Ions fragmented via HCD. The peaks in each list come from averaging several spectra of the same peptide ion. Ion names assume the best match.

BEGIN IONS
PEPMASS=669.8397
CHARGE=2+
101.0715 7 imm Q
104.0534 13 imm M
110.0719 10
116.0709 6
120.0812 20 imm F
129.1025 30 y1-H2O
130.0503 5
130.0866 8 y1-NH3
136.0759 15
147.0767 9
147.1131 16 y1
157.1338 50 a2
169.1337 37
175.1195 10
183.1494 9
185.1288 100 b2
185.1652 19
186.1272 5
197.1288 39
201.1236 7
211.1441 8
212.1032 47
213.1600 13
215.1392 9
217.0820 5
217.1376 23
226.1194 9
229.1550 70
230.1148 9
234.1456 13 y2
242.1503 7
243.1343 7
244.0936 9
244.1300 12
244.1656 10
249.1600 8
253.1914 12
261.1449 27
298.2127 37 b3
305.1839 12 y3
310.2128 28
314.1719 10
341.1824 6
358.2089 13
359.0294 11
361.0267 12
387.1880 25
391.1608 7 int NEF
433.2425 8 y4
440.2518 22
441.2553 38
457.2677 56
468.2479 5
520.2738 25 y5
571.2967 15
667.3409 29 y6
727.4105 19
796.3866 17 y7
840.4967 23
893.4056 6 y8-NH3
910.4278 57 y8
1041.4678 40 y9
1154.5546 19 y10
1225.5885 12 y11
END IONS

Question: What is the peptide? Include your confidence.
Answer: {"IALMNEFSQASK": "99%"}

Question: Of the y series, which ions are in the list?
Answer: y1, y2, y3, y4, y5, y6, y7, y8, y9, y10 and y11.

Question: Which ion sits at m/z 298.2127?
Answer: The ion b3 gives the peak at m/z 298.2127; it corresponds to the first 3 residues (IAL), charge 1+.

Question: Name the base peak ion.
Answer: The ion b2 gives the peak at m/z 185.1288; it corresponds to the first 2 residues (IA), charge 1+.